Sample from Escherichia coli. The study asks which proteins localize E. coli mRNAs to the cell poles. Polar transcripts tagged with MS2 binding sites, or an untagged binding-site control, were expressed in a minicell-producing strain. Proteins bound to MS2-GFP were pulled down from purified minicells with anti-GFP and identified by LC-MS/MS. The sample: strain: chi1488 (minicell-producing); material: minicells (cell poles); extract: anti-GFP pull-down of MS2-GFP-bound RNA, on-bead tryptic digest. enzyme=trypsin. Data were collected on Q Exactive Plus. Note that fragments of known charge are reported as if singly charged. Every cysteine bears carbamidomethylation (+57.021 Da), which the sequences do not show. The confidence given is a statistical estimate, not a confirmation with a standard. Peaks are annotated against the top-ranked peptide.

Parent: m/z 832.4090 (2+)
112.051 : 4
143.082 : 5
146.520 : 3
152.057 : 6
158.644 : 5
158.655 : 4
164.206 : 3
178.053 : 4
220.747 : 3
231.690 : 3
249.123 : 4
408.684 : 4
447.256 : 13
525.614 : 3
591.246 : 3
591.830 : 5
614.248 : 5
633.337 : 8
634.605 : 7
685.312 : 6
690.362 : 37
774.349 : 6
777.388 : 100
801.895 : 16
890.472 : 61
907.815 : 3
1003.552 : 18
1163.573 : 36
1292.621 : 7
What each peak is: 890.47 = y8; 1003.55 = y9 +L; 774.35 = b7
Matches:
1. SSYHADLQAKGMEVK, probability 60%